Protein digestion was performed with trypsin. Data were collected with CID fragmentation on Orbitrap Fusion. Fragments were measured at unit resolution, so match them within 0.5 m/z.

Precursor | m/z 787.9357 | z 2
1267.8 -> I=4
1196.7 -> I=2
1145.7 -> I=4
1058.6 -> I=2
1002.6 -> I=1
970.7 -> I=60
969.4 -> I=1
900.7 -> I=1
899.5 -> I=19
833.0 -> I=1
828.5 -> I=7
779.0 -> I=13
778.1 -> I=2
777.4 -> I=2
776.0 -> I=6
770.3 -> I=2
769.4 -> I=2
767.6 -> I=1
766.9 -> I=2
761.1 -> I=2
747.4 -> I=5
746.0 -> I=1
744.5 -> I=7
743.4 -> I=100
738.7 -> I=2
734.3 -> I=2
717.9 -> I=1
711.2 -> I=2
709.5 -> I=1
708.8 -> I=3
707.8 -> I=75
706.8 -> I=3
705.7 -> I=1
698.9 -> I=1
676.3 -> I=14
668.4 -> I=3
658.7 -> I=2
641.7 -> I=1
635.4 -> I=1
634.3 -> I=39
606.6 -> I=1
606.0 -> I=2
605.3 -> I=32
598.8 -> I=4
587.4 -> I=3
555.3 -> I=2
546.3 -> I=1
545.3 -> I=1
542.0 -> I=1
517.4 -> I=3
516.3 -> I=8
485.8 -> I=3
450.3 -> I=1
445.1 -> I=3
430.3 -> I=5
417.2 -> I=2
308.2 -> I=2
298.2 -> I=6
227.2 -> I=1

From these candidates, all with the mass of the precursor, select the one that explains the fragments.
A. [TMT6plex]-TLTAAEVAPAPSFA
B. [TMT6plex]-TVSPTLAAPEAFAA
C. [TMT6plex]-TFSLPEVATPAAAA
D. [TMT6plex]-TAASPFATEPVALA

Candidate B. Matched b and y ions: 1 for A, 13 for B, 0 for C and 0 for D.

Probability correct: 0.99
Assignments:
605.3	y(6)
676.3	y(7)
747.4	y(8)
1058.6	y(11)
1145.7	y(12)
430.3	b(2)
828.5	b(6)
899.5	b(7)
970.7	b(8)
1267.8	b(11)
587.4	y(6)-H2O
779.0	prec-H2O++